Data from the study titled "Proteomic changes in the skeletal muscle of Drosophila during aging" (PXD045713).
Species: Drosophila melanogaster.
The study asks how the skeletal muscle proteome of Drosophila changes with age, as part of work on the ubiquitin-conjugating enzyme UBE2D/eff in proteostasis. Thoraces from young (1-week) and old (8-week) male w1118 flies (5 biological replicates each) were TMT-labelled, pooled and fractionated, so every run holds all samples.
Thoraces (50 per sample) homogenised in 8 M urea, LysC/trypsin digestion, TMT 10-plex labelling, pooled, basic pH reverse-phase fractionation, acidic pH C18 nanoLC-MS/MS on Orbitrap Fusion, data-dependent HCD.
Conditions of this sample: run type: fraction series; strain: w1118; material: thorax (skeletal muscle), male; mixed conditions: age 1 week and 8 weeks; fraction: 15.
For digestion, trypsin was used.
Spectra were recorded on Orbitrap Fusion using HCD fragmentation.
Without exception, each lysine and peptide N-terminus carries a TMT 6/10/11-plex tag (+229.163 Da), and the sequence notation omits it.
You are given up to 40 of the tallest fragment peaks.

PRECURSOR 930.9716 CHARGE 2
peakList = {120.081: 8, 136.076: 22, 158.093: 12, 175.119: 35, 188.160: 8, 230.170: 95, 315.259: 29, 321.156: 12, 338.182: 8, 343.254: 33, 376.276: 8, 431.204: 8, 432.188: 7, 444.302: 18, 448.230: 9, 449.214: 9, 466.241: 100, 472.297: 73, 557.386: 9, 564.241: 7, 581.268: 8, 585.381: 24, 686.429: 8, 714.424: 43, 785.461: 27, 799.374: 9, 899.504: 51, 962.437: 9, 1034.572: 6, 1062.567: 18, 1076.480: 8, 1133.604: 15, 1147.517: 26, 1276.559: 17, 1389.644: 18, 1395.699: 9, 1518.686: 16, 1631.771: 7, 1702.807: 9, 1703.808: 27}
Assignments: y3 (466.241); cleaved tag (230.170); b2 (472.297); b6 (899.504); b4 (714.424); y1 (175.119); b1 (343.254); a1 (315.259); b5 (785.461); y9 (1147.517); b3 (585.381); imm Y (136.076); a2 (444.302); y11 (1389.644); b7 (1062.567); y10 (1276.559); y12 (1518.686); b8 (1133.604); y1-NH3 (158.093); y2-NH3 (321.156); y6 (799.374); a3 (557.386); y3-H2O (448.230); y7 (962.437); b10 (1395.699); y3-NH3 (449.214); a4 (686.429); y2 (338.182); imm F (120.081); y8 (1076.480); y4 (581.268); y4-NH3 (564.241); a7 (1034.572)
Best match: LEIEANYAFDQYR
Assignment confidence: 0.99
Modifications: only the fixed ones
Formula: C82[13C]4H126N19[15N]O26
Calculated monoisotopic mass: 1859.9257 Da
Share of listed intensity explained: 92%
Species: Drosophila melanogaster
Measured neutral mass: 1859.929 Da